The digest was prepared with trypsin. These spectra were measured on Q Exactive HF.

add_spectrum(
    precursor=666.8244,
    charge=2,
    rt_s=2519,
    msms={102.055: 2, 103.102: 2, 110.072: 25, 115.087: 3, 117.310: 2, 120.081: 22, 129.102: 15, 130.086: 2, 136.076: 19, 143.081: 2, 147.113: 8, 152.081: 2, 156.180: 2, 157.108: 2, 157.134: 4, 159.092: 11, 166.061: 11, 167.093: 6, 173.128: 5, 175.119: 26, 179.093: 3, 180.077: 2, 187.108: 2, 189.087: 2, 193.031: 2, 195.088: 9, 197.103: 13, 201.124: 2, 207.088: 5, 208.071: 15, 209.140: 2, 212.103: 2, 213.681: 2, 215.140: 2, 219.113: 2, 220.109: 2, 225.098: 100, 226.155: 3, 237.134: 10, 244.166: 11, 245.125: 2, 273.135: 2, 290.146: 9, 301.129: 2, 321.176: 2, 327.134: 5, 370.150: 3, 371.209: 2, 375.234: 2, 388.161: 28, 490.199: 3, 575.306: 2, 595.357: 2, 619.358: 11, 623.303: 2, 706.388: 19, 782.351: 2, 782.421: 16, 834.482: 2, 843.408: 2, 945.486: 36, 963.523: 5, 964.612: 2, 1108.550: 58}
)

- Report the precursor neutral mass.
  1331.634 Da, obtained as 2 × (m/z − 1.00728).

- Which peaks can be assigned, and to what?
  175.12 y1; 375.23 y3; 619.36 y5; 782.42 y6; 945.49 y7; 1108.55 y8; 623.30 y9^2; 225.10 b2; 388.16 b3; 157.11 y1-18; 245.13 y2-17; 207.09 b2-18; 370.15 b3-18; 197.10 a2; 173.13 internal-LS-28; 201.12 internal-LS; 273.14 internal-HY-28; 301.13 internal-HY; 327.13 internal-YY; 490.20 internal-YYY; 110.07 immonium H; 136.08 immonium Y

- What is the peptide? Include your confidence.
  SHYYYMILSR
Chance of being right: 99%

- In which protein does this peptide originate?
  Complement C4-A (C4A, P0C0L4), residues 503 to 512 (other genes whose proteins hold it: 1).

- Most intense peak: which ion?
  The peak at m/z 225.098 is assigned to b2, which represents the first 2 residues (SH), charge 1+.